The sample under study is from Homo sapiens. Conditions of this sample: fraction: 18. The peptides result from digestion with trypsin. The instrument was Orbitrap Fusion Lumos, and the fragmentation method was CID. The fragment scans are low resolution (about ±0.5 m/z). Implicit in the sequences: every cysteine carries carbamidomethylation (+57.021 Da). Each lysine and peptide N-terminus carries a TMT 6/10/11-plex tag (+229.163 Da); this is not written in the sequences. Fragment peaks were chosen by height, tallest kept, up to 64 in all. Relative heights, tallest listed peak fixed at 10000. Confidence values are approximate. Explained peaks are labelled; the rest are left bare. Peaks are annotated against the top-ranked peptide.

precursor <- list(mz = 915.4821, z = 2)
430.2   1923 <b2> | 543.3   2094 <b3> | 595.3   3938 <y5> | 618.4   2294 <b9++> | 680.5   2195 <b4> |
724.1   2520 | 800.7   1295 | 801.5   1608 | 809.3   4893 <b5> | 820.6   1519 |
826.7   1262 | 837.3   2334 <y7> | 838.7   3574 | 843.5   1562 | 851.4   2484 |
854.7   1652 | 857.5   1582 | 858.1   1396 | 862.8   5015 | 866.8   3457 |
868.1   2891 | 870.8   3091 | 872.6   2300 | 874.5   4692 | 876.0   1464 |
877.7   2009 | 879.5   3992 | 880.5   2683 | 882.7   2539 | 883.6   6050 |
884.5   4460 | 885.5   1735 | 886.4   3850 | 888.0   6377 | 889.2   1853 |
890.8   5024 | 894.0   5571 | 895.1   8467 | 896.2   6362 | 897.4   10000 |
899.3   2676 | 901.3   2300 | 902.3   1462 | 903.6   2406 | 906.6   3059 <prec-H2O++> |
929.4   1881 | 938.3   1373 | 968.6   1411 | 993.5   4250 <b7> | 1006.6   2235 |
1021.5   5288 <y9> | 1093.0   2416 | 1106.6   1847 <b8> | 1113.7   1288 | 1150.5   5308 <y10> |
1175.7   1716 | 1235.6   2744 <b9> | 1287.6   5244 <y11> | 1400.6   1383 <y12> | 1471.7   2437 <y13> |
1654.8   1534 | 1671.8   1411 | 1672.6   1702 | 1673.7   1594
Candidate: EALHEALLEYEAGR [0.99]
Calculated monoisotopic mass: 1828.9522 Da; Precursor mass error: -1.4 ppm; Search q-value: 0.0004; Precursor neutral mass: 1828.950 Da; Residues the ladder does not order: A6-L7, Y10-R14